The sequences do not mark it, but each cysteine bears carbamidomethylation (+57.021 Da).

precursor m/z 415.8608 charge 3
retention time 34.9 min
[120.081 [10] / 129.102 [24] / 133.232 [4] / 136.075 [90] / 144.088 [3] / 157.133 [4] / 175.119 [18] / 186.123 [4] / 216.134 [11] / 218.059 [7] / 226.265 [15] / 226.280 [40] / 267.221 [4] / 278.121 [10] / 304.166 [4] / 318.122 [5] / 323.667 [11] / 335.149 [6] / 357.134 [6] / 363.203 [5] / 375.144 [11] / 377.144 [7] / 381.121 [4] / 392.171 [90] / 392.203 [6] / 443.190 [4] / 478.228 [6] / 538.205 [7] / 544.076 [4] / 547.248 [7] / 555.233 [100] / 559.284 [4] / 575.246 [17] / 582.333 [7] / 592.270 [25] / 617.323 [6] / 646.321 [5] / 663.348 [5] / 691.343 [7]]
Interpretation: SKFDNVYGCR
Confidence: 0.99
Close rivals: none
PTMs: only the fixed ones
Formula: C53H80N16O17S
Calculated monoisotopic mass: 1244.5608 Da
Precursor mass error: -0.2 ppm
Backbone bonds with an ion: 8 of 9
Organism: Chlamydomonas reinhardtii
Neutral mass: 1244.561 Da
Residues the ladder does not order: S1-K2
Matched peaks: {"120.08": "imm. F", "136.08": "imm. Y", "175.12": "y1", "216.13": "b2", "218.06": "internal GC", "278.12": "y4^2+", "318.12": "y2-17", "335.15": "y2", "363.20": "b3", "375.14": "y3-17", "377.14": "internal FDN", "381.12": "internal YGC", "392.17": "y3", "478.23": "b4", "538.21": "y4-17", "555.23": "y4", "575.25": "b5-17", "592.27": "b5", "663.35": "a6", "691.34": "b6"}

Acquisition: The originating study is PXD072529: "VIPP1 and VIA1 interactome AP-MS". The study covers Synechocystis sp. PCC 6803 and Chlamydomonas reinhardtii. Digestion protease: trypsin. Fragmentation was carried out by HCD.